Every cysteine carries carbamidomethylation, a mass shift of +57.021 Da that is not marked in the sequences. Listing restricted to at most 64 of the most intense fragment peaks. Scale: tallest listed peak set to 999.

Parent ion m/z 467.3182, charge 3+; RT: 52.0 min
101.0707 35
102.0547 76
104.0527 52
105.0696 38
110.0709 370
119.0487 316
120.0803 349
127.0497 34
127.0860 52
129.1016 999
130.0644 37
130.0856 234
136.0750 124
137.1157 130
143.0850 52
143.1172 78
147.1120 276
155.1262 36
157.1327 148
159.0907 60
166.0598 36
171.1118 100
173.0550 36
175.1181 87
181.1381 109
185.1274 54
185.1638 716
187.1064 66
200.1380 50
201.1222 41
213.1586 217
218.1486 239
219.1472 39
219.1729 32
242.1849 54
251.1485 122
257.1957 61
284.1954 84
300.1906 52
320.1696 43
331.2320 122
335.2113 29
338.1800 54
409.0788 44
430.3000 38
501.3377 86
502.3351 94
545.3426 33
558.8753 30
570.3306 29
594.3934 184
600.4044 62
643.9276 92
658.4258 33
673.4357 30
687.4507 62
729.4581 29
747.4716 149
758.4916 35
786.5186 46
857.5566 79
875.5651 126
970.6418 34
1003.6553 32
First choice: LVALKKFVAVLAK (confident, 99%)
PTMs: none; Molecular formula: C69H122N16O14; Theoretical neutral mass: 1398.9326 Da; Error: +0.1 ppm; Explained intensity: 65%; Protein match: Sulfhydryl oxidase 1 (QSOX1, O00391); Location: 327-339; Taxon: Homo sapiens; Stretches of unproven order: none
Peak identities:
129.1016 y1-H2O
185.1638 a2
120.0803 imm F
147.1120 y1
218.1486 y2
130.0856 y1-NH3
213.1586 b2
594.3934 y11++
747.4716 y7
157.1327 int(AL-CO)
875.5651 y8
331.2320 y3
171.1118 int(VA)
502.3351 y9++
643.9276 y12++
501.3377 y5
284.1954 b3
143.1172 int(VA-CO)
600.4044 y6
257.1957 int(KK)
185.1274 int(AL)
242.1849 int(LK)
200.1380 y2-H2O
201.1222 y2-NH3
430.3000 y4
970.6418 b9
1003.6553 y9
558.8753 y10++

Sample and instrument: The analysed material came from Homo sapiens. Experimental condition: strain: MDA-MB-231; material: conditioned medium (secretome); method: SILAC, Q Exactive. The proteins had been digested by trypsin. The method of fragmentation was HCD.